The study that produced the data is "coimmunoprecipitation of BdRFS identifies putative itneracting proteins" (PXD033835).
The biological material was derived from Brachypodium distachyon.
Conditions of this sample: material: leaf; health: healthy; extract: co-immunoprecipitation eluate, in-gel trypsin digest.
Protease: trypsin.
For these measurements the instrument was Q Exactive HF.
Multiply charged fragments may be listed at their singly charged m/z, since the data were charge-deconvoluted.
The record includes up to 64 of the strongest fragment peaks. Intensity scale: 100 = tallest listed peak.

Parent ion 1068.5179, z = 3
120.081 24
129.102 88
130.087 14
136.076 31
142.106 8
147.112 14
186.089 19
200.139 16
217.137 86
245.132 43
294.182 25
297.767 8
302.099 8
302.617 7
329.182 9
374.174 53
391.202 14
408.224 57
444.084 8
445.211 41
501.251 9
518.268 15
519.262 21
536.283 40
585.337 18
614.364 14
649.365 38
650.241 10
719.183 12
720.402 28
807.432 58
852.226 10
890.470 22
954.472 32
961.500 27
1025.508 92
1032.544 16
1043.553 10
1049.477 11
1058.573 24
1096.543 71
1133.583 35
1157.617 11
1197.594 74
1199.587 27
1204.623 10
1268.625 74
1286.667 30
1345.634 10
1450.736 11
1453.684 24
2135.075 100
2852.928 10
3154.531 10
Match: MIEAKPGIAFVEYGDEGQATAAM(ox)SALQNFK, confident, 99%
Formula: C141H219N35O46S2 | Share of listed intensity explained: 76% | Bond coverage: 17 of 29 | Organism: Brachypodium distachyon | Stretches of unproven order: M1-I2, K5-F10, V11-E12, Y13-Q18
Ion assignments: 1025.51 -> y(9); 129.10 -> y(1)-H2O; 217.14 -> a(2); 1268.63 -> y(12); 1197.59 -> y(11); 1096.54 -> y(10); 807.43 -> y(7); 408.22 -> y(3); 374.17 -> b(3); 245.13 -> b(2); 445.21 -> b(4); 536.28 -> y(4); 649.37 -> y(5); 954.47 -> y(8); 136.08 -> Imm-Y; 1286.67 -> b(12); 720.40 -> y(6); 294.18 -> y(2); 1058.57 -> b(10); 120.08 -> Imm-F; 890.47 -> y(8)-CH4SO; 519.26 -> y(4)-NH3; 186.09 -> int(GQ); 585.34 -> int(PGIAFV); 1032.54 -> y(10)-CH4SO; 200.14 -> int(AK); 518.27 -> y(4)-H2O; 391.20 -> y(3)-NH3; 147.11 -> y(1); 130.09 -> y(1)-NH3; 1204.62 -> y(12)-CH4SO; 329.18 -> int(EAK); 302.10 -> int(GDE)